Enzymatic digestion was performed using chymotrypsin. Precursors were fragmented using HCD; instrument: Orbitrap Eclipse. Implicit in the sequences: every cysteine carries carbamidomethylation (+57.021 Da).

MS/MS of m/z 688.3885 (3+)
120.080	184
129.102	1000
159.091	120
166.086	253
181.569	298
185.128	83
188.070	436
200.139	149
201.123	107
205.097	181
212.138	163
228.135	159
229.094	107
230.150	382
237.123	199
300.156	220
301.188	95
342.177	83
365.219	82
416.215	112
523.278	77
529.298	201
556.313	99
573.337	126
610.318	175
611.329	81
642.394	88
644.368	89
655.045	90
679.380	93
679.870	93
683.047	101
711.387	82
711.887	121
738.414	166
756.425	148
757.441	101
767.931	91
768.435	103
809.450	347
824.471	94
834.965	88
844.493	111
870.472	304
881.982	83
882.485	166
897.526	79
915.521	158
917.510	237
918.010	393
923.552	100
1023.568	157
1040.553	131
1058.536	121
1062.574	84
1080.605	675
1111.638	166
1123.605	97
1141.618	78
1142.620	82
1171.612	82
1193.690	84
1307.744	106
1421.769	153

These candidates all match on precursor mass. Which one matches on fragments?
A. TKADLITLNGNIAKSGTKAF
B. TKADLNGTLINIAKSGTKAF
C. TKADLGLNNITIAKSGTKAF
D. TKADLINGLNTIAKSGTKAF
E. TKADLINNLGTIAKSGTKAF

Choice E (TKADLINNLGTIAKSGTKAF). b and y ions that find a matching peak: 19 for A, 16 for B, 18 for C, 23 for D and 26 for E.

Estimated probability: 0.99
Annotation: {"immonium F": 120.080, "y(1)": 166.086, "internal IA": 185.128, "internal KA": 200.139, "b(2)-H2O": 212.138, "internal IN": 228.135, "internal NN": 229.094, "b(2)": 230.150, "y(2)": 237.123, "internal ADL": 300.156, "b(3)": 301.188, "internal INN": 342.177, "y(3)": 365.219, "b(4)": 416.215, "y(5)": 523.278, "b(5)": 529.298, "y(6)": 610.318, "b(6)": 642.394, "y(14)(2+)": 711.387, "y(14)(2+) iso1": 711.887, "y(7)": 738.414, "b(7)": 756.425, "y(15)(2+)": 767.931, "y(15)(2+) iso1": 768.435, "y(8)": 809.450, "y(16)(2+)": 824.471, "b(8)": 870.472, "y(17)(2+)": 881.982, "y(17)(2+) iso1": 882.485, "y(18)(2+)": 917.510, "y(18)(2+) iso1": 918.010, "y(10)": 1023.568, "b(10)": 1040.553, "y(11)-H2O": 1062.574, "y(11)": 1080.605, "b(11)-H2O": 1123.605, "b(11)": 1141.618, "b(11) iso1": 1142.620, "y(12)": 1193.690, "y(13)": 1307.744, "y(14)": 1421.769}